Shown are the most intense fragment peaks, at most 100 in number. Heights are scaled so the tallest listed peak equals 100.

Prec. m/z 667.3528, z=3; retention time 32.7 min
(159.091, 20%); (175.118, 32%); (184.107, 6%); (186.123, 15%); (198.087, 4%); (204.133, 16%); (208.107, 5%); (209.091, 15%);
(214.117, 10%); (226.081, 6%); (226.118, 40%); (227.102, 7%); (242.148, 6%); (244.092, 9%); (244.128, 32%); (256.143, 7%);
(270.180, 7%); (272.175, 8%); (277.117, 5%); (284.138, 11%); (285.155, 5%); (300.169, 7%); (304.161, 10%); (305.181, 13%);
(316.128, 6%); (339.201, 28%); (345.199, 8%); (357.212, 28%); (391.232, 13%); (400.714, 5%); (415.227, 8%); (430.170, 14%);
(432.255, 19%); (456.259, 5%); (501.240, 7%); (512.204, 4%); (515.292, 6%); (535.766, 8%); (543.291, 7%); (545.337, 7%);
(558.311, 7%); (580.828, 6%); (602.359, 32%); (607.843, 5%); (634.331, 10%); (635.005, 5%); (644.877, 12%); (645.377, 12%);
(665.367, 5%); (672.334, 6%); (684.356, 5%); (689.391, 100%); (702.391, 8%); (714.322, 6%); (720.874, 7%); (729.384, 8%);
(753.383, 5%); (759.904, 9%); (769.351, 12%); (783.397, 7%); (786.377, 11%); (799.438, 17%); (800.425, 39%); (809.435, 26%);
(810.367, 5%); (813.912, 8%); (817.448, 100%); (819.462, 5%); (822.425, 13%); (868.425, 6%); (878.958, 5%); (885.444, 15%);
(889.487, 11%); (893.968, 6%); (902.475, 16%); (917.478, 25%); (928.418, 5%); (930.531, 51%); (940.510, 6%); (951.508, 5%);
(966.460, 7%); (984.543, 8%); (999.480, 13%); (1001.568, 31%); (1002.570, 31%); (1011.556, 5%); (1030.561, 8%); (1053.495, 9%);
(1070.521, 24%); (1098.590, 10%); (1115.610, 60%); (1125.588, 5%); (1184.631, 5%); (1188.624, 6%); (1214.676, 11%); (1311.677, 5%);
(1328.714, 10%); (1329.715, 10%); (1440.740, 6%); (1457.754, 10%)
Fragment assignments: 175.118 (y1 +R), 304.161 (y2 +E), 432.255 (y3 +K), 545.337 (y4 +L), 602.359 (y5 +G), 689.391 (y6 +S), 345.199 (y6²⁺), 817.448 (y7 +Q), 930.531 (y8 +L), 1001.568 (y9 +A), 1115.610 (y10 +N), 558.311 (y10²⁺), 1214.676 (y11 +V), 607.843 (y11²⁺), 1328.714 (y12 +N), 1457.754 (y13 +E), 729.384 (y13²⁺), 822.425 (y14²⁺ +W), 878.958 (y15²⁺ +L), 244.128 (b2 +DK), 357.212 (b3 +L), 543.291 (b4 +W), 672.334 (b5 +E), 786.377 (b6 +N), 885.444 (b7 +V), 999.480 (b8 +N), 1070.521 (b9 +A), 535.766 (b9²⁺), 1311.677 (b11 +LQ), 415.227 (y3-NH3), 799.438 (y7-H2O), 800.425 (y7-NH3), 400.714 (y7-NH3²⁺), 984.543 (y9-NH3), 1098.590 (y10-NH3), 1440.740 (y13-NH3), 720.874 (y13-NH3²⁺), 813.912 (y14-NH3²⁺), 226.118 (b2-H2O), 227.102 (b2-NH3), 339.201 (b3-H2O), 769.351 (b6-NH3), 868.425 (b7-NH3), 1053.495 (b9-NH3), 515.292 (a4), 186.123 (internal-NV-CO), 214.117 (internal-NV), 226.081 (internal-EN-H2O), 242.148 (internal-LQ), 244.092 (internal-EN), 272.175 (internal-LW-CO), 285.155 (internal-VNA), 300.169 (internal-LW), 316.128 (internal-WE), 430.170 (internal-WEN), 159.091 (Imm-W), 1002.570 (y9 13C), 1329.715 (y12 13C)
Call: DKLWENVNALQSGLKER
Estimated confidence: almost certain
PTMs: none; Elemental formula: C87H142N26O28; Theoretical neutral mass: 1999.0487 Da; Mass error: -6.1 ppm; Intensity explained: 74%; Backbone bonds with an ion: 15 of 16; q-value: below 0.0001; From protein: 8-amino-7-oxononanoate synthase (Fjoh_2419, A5FH75); Residues: 306-322

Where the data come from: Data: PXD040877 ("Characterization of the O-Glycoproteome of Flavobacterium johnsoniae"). The sample is from Flavobacterium johnsoniae UW101. Sample details: strain: UW101; material: soluble fraction; extract: SDS-PAGE gel bands, trypsin digest. Protein digestion was performed with trypsin. Spectra were acquired on Orbitrap Fusion Lumos.